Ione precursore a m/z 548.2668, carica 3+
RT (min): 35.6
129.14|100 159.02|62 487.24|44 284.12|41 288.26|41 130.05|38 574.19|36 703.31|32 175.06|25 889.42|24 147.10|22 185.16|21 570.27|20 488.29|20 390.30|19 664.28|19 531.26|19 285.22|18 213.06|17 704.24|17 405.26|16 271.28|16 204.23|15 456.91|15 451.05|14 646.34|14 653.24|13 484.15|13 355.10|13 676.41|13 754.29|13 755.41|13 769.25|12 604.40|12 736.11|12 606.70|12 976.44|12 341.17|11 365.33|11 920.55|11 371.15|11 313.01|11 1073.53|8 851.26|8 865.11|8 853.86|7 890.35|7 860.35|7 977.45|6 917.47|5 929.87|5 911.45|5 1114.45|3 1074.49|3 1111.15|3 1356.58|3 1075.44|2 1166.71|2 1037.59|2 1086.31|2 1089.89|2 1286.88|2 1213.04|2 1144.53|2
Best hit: ASKPGEPSWESPWGK
Certainty: almost certain
Elemental formula: C75H107N19O23; Theoretical neutral mass: 1641.7787 Da; Share of listed intensity explained: 40%; Stretches of unproven order: A1-K3, P4-E6
Labelled peaks: 129.14 (y1-18); 487.24 (y4); 574.19 (y5); 703.31 (y6); 889.42 (y7); 147.10 (y1); 570.27 (b6); 488.29 (y4 13C); 390.30 (y3); 704.24 (y6 13C); 204.23 (y2); 754.29 (b8); 976.44 (y8); 1073.53 (y9); 890.35 (y7 13C); 977.45 (y8 13C); 1074.49 (y9 13C); 1356.58 (y12)

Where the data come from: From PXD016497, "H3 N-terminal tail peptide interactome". The sample is from Xenopus laevis. Conditions of this sample: material: egg extract; extract: biotinylated H3.3 N-terminal tail peptide pull-down, streptavidin beads. Proteolytic enzyme: trypsin. The fragmentation method was HCD, and the measurements were made on Orbitrap Fusion. Low-resolution MS/MS; allow 0.5 m/z on fragment masses.